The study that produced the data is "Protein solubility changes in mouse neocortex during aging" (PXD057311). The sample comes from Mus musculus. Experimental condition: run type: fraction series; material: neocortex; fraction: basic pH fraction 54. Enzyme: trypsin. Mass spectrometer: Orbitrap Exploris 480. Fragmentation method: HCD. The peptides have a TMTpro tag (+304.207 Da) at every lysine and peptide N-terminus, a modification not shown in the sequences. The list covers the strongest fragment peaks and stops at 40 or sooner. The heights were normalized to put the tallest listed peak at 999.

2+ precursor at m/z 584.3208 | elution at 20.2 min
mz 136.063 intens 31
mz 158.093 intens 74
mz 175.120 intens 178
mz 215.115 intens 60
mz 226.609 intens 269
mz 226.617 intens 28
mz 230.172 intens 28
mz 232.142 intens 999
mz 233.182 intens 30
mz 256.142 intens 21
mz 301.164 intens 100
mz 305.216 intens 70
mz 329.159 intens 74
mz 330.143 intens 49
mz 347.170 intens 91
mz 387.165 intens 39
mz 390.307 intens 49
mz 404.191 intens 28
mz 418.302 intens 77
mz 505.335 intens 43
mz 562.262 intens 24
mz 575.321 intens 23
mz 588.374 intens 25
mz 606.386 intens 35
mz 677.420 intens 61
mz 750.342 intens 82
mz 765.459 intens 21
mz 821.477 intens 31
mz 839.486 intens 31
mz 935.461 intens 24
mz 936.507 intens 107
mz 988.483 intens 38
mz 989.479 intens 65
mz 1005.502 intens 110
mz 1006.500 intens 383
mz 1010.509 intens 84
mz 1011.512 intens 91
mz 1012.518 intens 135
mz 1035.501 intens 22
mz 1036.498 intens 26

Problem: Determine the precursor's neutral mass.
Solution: Applying (m/z − 1.00728) × 2 yields 1166.627 Da.

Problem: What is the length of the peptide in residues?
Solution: The peptide has 9 residues.

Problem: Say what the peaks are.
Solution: 158.093 is y1-NH3, 175.120 is y1, 215.115 is y2-NH3, 232.142 is y2, 305.216 is whole tag, 329.159 is y3-H2O, 330.143 is y3-NH3, 347.170 is y3, 387.165 is y4-NH3, 390.307 is a1, 404.191 is y4, 418.302 is b1, 505.335 is b2, 562.262 is y6, 575.321 is precursor-H2O²⁺, 588.374 is b3-H2O, 606.386 is b3, 677.420 is b4, 750.342 is y8, 821.477 is b6, 936.507 is b7

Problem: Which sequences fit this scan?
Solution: ISTASGDGR
P(correct): 99%
Runners-up: none

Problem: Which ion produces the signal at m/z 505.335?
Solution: m/z 505.335: b2, the first 2 residues (IS), charge 1+.